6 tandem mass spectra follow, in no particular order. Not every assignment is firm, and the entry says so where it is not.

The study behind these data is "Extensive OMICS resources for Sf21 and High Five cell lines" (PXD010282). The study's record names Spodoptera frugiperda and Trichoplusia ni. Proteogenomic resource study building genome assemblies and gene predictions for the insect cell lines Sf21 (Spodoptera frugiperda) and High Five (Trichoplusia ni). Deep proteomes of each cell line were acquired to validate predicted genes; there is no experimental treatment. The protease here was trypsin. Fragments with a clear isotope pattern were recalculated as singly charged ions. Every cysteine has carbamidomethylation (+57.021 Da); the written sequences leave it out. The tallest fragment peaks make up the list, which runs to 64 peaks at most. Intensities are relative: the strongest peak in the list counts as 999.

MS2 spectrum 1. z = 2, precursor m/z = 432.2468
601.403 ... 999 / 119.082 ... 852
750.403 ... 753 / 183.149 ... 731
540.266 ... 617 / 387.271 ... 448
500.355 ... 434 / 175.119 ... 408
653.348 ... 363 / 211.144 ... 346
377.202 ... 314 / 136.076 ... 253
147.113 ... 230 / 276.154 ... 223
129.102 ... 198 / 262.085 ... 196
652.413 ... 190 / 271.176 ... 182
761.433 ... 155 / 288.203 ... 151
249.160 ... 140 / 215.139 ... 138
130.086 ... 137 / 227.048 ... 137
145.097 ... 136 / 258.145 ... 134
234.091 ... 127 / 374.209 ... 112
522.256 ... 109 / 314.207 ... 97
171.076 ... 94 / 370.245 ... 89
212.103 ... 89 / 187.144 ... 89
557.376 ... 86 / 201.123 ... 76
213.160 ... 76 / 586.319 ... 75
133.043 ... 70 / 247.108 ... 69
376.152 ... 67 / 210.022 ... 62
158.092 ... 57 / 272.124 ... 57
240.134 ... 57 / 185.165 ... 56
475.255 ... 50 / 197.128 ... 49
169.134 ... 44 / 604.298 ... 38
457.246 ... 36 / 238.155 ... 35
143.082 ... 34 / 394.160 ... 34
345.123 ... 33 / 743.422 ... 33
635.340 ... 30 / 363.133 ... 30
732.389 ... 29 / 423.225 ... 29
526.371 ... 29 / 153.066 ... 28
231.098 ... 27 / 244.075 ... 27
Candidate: LPIYTEK
Probability: 0.98
Other candidates: none in contention
Mods: none | Formula: C41H66N8O12
Peak labels:
601.403 ... 999 = unassigned / 119.082 ... 852 = unassigned
750.403 ... 753 = y6 / 183.149 ... 731 = a2
540.266 ... 617 = y4 / 387.271 ... 448 = unassigned
500.355 ... 434 = unassigned / 175.119 ... 408 = unassigned
653.348 ... 363 = y5 / 211.144 ... 346 = b2
377.202 ... 314 = y3 / 136.076 ... 253 = imm(Y)
147.113 ... 230 = y1 / 276.154 ... 223 = y2
129.102 ... 198 = y1-H2O / 262.085 ... 196 = unassigned
652.413 ... 190 = unassigned / 271.176 ... 182 = unassigned
761.433 ... 155 = unassigned / 288.203 ... 151 = unassigned
249.160 ... 140 = unassigned / 215.139 ... 138 = unassigned
130.086 ... 137 = y1-NH3 / 227.048 ... 137 = unassigned
145.097 ... 136 = unassigned / 258.145 ... 134 = y2-H2O
234.091 ... 127 = unassigned / 374.209 ... 112 = PIY internal
522.256 ... 109 = y4-H2O / 314.207 ... 97 = unassigned
171.076 ... 94 = unassigned / 370.245 ... 89 = unassigned
212.103 ... 89 = unassigned / 187.144 ... 89 = unassigned
557.376 ... 86 = unassigned / 201.123 ... 76 = unassigned
213.160 ... 76 = unassigned / 586.319 ... 75 = unassigned
133.043 ... 70 = unassigned / 247.108 ... 69 = unassigned
376.152 ... 67 = YTE-H2O internal / 210.022 ... 62 = unassigned
158.092 ... 57 = unassigned / 272.124 ... 57 = unassigned
240.134 ... 57 = unassigned / 185.165 ... 56 = unassigned
475.255 ... 50 = PIYT internal / 197.128 ... 49 = unassigned
169.134 ... 44 = unassigned / 604.298 ... 38 = PIYTE internal
457.246 ... 36 = unassigned / 238.155 ... 35 = unassigned
143.082 ... 34 = unassigned / 394.160 ... 34 = YTE internal
345.123 ... 33 = unassigned / 743.422 ... 33 = unassigned
635.340 ... 30 = y5-H2O / 363.133 ... 30 = unassigned
732.389 ... 29 = y6-H2O / 423.225 ... 29 = unassigned
526.371 ... 29 = unassigned / 153.066 ... 28 = unassigned
231.098 ... 27 = unassigned / 244.075 ... 27 = unassigned

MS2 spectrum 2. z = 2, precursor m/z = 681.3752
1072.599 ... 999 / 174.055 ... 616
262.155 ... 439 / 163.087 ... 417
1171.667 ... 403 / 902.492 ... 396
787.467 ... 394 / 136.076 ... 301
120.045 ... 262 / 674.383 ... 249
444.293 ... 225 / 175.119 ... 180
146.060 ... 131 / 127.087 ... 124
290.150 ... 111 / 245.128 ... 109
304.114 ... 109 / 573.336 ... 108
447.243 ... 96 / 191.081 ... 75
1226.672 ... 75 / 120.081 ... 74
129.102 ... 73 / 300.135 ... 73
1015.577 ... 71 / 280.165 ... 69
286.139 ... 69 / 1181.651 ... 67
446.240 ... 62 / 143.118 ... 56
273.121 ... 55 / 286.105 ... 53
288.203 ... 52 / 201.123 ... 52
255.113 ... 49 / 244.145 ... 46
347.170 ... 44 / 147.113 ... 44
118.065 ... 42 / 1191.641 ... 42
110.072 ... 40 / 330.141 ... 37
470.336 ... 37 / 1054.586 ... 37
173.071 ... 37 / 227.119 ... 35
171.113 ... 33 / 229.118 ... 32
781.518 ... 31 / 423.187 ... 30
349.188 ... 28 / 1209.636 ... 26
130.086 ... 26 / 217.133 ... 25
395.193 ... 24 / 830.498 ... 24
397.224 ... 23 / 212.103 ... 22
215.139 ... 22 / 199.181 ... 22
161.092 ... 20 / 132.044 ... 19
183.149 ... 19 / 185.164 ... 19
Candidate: no peptide assigned

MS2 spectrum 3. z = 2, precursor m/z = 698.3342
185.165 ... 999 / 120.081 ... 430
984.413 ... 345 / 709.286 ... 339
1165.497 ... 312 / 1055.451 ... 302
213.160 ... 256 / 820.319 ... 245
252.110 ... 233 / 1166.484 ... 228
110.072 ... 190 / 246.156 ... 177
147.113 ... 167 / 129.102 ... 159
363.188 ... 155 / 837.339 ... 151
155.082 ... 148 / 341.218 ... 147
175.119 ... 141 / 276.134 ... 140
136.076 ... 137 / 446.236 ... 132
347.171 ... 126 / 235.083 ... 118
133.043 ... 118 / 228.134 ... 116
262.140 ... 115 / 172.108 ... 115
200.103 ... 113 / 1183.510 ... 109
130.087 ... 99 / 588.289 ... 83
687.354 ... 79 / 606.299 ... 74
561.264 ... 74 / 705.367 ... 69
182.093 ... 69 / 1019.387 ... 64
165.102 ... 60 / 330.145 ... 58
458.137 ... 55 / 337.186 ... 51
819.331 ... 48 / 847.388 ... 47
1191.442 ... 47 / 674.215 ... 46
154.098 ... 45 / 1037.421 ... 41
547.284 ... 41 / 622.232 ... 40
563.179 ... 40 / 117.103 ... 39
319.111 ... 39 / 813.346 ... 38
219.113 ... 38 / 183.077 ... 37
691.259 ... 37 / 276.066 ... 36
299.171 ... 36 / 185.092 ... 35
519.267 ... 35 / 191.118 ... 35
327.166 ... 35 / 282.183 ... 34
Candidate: not identified

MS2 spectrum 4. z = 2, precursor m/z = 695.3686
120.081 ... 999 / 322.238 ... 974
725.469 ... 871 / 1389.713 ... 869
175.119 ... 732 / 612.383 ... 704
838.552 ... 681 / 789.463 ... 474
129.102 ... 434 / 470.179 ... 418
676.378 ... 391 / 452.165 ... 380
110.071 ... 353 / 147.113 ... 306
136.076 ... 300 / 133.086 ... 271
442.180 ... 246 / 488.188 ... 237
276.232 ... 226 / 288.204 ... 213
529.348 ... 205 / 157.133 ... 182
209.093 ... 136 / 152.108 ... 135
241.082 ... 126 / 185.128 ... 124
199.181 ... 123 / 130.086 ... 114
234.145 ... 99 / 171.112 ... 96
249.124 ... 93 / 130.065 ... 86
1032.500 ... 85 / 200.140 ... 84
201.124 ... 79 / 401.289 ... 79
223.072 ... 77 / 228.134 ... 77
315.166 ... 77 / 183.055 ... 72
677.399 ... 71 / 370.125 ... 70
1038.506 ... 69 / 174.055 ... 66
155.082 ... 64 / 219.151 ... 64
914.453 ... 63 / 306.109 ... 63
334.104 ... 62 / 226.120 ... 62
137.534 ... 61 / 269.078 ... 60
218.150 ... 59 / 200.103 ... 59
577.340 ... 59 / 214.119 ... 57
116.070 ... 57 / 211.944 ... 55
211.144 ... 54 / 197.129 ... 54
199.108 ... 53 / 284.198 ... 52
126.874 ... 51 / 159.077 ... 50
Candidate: none found

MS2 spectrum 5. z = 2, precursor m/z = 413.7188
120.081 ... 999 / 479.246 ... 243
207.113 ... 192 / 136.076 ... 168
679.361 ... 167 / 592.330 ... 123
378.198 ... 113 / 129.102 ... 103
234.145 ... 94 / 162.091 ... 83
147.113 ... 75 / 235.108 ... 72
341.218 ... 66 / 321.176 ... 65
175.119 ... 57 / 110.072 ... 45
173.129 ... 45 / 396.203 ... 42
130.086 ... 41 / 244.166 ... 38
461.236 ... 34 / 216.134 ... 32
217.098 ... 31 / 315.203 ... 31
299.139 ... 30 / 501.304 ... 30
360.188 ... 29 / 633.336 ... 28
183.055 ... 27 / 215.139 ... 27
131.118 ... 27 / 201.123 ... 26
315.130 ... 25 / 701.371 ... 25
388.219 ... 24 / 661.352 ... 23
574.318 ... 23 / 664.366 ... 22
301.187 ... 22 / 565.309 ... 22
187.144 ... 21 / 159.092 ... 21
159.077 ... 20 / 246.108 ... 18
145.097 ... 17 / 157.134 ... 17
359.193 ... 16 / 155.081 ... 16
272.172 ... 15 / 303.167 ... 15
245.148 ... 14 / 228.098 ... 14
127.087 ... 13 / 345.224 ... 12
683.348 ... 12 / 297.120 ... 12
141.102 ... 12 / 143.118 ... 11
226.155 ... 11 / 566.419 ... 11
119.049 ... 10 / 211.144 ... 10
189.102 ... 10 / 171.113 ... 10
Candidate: FSITGSSK
Probability: 0.50
Other candidates: FSLTGSSK [0.50]
Peak labels for the leading candidate:
120.081 ... 999 = imm(F) / 479.246 ... 243 = y5
207.113 ... 192 = a2 / 136.076 ... 168 = unassigned
679.361 ... 167 = y7 / 592.330 ... 123 = y6
378.198 ... 113 = y4 / 129.102 ... 103 = y1-H2O
234.145 ... 94 = y2 / 162.091 ... 83 = unassigned
147.113 ... 75 = y1 / 235.108 ... 72 = b2
341.218 ... 66 = unassigned / 321.176 ... 65 = y3
175.119 ... 57 = unassigned / 110.072 ... 45 = unassigned
173.129 ... 45 = SI-CO internal / 396.203 ... 42 = unassigned
130.086 ... 41 = y1-NH3 / 244.166 ... 38 = unassigned
461.236 ... 34 = y5-H2O / 216.134 ... 32 = y2-H2O
217.098 ... 31 = b2-H2O / 315.203 ... 31 = unassigned
299.139 ... 30 = unassigned / 501.304 ... 30 = unassigned
360.188 ... 29 = y4-H2O / 633.336 ... 28 = unassigned
183.055 ... 27 = unassigned / 215.139 ... 27 = IT internal
131.118 ... 27 = unassigned / 201.123 ... 26 = SI internal
315.130 ... 25 = unassigned / 701.371 ... 25 = unassigned
388.219 ... 24 = unassigned / 661.352 ... 23 = y7-H2O
574.318 ... 23 = y6-H2O / 664.366 ... 22 = unassigned
301.187 ... 22 = unassigned / 565.309 ... 22 = unassigned
187.144 ... 21 = IT-CO internal / 159.092 ... 21 = unassigned
159.077 ... 20 = TG internal / 246.108 ... 18 = TGS internal
145.097 ... 17 = unassigned / 157.134 ... 17 = unassigned
359.193 ... 16 = SITG internal / 155.081 ... 16 = unassigned
272.172 ... 15 = unassigned / 303.167 ... 15 = y3-H2O
245.148 ... 14 = unassigned / 228.098 ... 14 = TGS-H2O internal
127.087 ... 13 = unassigned / 345.224 ... 12 = unassigned
683.348 ... 12 = unassigned / 297.120 ... 12 = unassigned
141.102 ... 12 = unassigned / 143.118 ... 11 = unassigned
226.155 ... 11 = unassigned / 566.419 ... 11 = unassigned
119.049 ... 10 = unassigned / 211.144 ... 10 = unassigned
189.102 ... 10 = unassigned / 171.113 ... 10 = unassigned

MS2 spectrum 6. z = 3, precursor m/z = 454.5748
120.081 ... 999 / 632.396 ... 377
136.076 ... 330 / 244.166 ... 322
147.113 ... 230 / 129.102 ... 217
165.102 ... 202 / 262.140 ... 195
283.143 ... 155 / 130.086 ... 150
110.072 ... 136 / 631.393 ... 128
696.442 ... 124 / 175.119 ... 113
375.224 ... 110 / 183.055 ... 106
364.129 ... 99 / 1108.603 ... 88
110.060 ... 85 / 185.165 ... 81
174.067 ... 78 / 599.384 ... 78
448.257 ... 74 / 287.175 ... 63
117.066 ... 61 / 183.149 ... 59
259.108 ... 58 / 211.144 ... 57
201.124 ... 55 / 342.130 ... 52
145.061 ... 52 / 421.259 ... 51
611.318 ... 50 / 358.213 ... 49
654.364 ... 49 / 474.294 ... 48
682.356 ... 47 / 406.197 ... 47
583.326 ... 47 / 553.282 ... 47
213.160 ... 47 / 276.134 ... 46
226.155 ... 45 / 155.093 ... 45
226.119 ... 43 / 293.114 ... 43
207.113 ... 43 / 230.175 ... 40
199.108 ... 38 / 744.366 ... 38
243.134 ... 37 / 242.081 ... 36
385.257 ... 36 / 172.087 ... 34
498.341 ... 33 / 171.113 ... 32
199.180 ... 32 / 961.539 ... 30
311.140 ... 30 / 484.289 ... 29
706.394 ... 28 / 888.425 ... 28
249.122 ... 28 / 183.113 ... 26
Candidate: no reliable match